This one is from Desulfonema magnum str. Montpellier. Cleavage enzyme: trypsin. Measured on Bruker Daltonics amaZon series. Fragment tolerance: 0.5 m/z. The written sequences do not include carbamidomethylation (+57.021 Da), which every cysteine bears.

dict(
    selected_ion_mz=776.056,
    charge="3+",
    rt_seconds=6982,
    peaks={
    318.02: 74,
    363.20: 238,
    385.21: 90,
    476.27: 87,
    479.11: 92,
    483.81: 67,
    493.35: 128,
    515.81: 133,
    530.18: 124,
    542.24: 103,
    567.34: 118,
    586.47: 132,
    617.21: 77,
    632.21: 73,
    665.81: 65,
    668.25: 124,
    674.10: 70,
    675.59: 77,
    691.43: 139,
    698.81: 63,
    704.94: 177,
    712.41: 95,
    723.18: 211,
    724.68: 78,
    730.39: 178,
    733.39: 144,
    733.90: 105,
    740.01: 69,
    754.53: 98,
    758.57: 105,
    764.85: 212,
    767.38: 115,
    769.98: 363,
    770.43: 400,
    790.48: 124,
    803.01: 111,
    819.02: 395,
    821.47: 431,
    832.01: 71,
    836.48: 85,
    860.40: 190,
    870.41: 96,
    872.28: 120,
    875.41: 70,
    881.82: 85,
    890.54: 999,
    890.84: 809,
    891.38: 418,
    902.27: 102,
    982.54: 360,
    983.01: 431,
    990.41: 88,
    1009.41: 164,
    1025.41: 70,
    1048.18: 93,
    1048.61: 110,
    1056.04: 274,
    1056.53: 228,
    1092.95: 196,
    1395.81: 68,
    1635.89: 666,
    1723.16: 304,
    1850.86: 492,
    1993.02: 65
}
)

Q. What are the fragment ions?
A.
723.18,y6
860.40,y7
515.81,y9++
733.39,y13++
1635.89,y15
890.54,y17++
1850.86,y18
982.54,y19++
1056.04,y20++
363.20,b3
476.27,b4
691.43,b7
1048.18,b20++
530.18,b5-NH3
586.47,b6-H2O
730.39,b8-H2O
675.59,b14-H2O++
770.43,p-H2O+++

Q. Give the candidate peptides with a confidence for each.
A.
1. TNFLAGSGINSSFAVHQDFTGR (prob. 99%)